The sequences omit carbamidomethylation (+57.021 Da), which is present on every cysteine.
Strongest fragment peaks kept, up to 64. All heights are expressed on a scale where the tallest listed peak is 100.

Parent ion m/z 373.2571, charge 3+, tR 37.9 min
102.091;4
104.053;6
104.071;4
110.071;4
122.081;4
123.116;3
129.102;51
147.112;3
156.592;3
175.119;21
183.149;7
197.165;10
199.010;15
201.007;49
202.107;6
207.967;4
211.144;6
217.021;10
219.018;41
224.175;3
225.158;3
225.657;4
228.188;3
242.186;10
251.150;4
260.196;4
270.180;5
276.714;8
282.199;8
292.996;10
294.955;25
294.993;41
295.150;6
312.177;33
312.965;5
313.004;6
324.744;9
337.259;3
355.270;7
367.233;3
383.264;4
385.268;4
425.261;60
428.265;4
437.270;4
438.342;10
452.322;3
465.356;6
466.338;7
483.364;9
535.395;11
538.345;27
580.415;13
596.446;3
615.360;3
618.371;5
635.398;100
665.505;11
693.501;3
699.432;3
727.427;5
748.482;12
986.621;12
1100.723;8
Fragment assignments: [(175.119, "y1"), (312.177, "y2"), (156.592, "y2^2"), (425.261, "y3"), (538.345, "y4"), (635.398, "y5"), (748.482, "y6"), (242.186, "b2"), (483.364, "b4"), (580.415, "b5"), (693.501, "b6"), (295.150, "y2-NH3"), (618.371, "y5-NH3"), (224.175, "b2-H2O"), (225.158, "b2-NH3"), (465.356, "b4-H2O"), (466.338, "b4-NH3"), (282.199, "b5-NH3^2"), (665.505, "a6"), (183.149, "int IP-CO"), (211.144, "int IP"), (251.150, "int IH"), (355.270, "int LKI"), (452.322, "int LKIP"), (110.071, "Imm-H")]
Likeliest peptide: KLKIPLIHR, 99%
Formula: C53H96N16O10; Monoisotopic mass: 1116.7495 Da; Mass error: -0.1 ppm; Intensity explained: 48%

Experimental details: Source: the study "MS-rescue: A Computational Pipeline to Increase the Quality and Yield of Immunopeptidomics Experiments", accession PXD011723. Species of origin: Homo sapiens. Was there a digestion step? No, the peptides were measured without protease treatment. Note that the instrument was Orbitrap Fusion Lumos.